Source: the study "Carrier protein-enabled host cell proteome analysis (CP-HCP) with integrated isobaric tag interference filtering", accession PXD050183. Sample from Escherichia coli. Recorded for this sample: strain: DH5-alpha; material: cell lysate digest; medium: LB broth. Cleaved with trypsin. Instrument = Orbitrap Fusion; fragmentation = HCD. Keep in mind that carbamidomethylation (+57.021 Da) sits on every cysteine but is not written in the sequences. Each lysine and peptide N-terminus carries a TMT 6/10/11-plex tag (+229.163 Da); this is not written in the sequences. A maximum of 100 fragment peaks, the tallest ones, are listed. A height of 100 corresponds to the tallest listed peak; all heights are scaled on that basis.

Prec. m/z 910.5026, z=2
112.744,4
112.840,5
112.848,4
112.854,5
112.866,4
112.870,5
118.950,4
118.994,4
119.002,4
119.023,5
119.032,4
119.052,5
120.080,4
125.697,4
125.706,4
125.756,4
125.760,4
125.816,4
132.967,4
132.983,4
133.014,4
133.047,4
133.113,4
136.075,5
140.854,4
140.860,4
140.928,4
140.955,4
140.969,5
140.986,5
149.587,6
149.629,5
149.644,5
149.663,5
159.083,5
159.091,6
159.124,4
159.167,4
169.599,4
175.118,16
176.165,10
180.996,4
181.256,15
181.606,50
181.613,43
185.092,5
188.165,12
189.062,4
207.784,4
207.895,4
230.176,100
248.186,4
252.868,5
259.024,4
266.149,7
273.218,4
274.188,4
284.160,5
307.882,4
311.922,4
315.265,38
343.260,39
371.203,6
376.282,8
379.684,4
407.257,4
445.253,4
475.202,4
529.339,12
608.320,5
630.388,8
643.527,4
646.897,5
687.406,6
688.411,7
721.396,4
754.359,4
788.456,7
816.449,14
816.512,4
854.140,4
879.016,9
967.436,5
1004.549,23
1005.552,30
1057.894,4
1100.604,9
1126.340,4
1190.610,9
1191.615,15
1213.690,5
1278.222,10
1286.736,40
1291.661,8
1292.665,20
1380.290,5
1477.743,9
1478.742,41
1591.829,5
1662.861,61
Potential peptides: {"IWTGEPSVIYGNVR": "very high, 99%"}
Modifications: only the fixed ones; Formula: C81[13C]4H131N20[15N]O23; Precursor mass error: +4.1 ppm; Intensity explained: 24%; Backbone bonds with an ion: 10 of 13; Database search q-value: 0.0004; Species: Escherichia coli; Specificity: one end was not made by the enzyme; Order not fixed by the main ion series: P6-V8, G11-N12
Peak labels:
175.12,y(1) +R
274.19,y(2) +V
445.25,y(4) +GN
608.32,y(5) +Y
721.40,y(6) +I
1004.55,y(9) +PSV
1190.61,y(11) +GE
1291.66,y(12) +T
1477.74,y(13) +W
343.26,b(1) +I
529.34,b(2) +W
630.39,b(3) +T
687.41,b(4) +G
816.45,b(5) +E
371.20,y(3)-NH3
315.27,a(1)
788.46,a(5)
266.15,PSV-H2O internal
284.16,PSV internal
136.08,Imm-Y
159.09,Imm-W